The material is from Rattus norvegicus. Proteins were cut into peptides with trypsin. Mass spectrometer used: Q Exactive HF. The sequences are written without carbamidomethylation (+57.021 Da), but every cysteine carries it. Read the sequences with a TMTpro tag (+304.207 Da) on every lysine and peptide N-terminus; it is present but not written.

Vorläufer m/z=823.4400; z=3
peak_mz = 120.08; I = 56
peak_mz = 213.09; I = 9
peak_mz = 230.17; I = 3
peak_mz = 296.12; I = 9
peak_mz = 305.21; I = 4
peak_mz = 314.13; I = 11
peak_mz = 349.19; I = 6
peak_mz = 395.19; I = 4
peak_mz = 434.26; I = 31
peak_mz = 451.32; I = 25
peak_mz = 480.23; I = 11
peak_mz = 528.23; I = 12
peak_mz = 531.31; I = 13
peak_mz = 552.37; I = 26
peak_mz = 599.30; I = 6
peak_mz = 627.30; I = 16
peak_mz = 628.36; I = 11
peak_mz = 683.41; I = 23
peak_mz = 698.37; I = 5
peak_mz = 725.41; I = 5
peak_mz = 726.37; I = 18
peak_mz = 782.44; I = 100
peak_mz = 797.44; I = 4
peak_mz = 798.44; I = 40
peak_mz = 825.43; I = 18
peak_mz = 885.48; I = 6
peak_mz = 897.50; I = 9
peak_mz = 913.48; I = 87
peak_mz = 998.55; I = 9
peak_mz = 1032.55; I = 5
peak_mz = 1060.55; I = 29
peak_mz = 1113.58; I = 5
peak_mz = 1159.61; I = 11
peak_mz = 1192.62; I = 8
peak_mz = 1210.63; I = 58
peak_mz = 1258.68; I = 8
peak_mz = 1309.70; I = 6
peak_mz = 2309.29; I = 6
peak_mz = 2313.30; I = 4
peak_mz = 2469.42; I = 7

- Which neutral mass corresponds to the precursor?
  2467.298 Da, the result of (m/z minus 1.00728) times 3.

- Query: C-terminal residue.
  Lysine, i.e. K.

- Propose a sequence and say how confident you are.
  1. EPPPGMFVVPDTVDMTK	99%

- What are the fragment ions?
  120.08: immonium F, 213.09: PD internal, 296.12: PDT-H2O internal, 305.21: tag ion, 314.13: PDT internal, 349.19: PPPG internal, 434.26: b1, 451.32: y1, 480.23: PPPGM internal, 528.23: PDTVD internal, 531.31: b2, 552.37: y2, 627.30: PPPGMF internal, 628.36: b3, 683.41: y3, 725.41: b4, 782.44: b5, 798.44: y4, 885.48: a6, 897.50: y5, 913.48: b6, 998.55: y6, 1032.55: a7, 1060.55: b7, 1113.58: y7, 1159.61: b8, 1192.62: y8-H2O, 1210.63: y8, 1258.68: b9, 1309.70: y9

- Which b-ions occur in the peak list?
  b1, b2, b3, b4, b5, b6, b7, b8 and b9.

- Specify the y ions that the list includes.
  y1, y2, y3, y4, y5, y6, y7, y8 and y9.